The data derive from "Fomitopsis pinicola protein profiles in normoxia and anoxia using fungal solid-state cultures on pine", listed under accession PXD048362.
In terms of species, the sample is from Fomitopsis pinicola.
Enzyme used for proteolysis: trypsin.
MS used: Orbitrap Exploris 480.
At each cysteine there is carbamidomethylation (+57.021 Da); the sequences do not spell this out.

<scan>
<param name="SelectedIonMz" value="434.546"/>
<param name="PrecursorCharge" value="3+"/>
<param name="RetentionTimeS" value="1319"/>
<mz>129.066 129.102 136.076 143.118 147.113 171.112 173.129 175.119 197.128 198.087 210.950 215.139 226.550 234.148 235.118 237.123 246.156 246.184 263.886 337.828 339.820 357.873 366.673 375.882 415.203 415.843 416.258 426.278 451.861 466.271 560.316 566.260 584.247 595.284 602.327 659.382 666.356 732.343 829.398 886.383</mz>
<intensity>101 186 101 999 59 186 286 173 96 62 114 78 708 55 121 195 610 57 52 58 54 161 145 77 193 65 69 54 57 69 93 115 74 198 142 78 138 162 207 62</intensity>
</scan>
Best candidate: GLGASSPHSFDAR
P(correct): 0.99
Next best: none
Modifications: none
Calculated mass: 1300.6160 Da
Intensity explained: 50%
Cleavages seen: 6 of 12
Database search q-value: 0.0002
Order not fixed by the main ion series: G1-L2, G3-S6, S9-D11
Ions assigned:
| m/z | ion |
|---|---|
| 143.118 | a(2) |
| 246.156 | y(2) |
| 829.398 | y(7) |
| 595.284 | y(5) |
| 415.203 | y(7)(2+) |
| 171.112 | b(2) |
| 175.119 | y(1) |
| 732.343 | y(6) |
| 366.673 | y(6)(2+) |
| 235.118 | PH internal |
| 566.260 | y(11)(2+) |
| 129.066 | GA internal |
| 584.247 | PHSFD internal |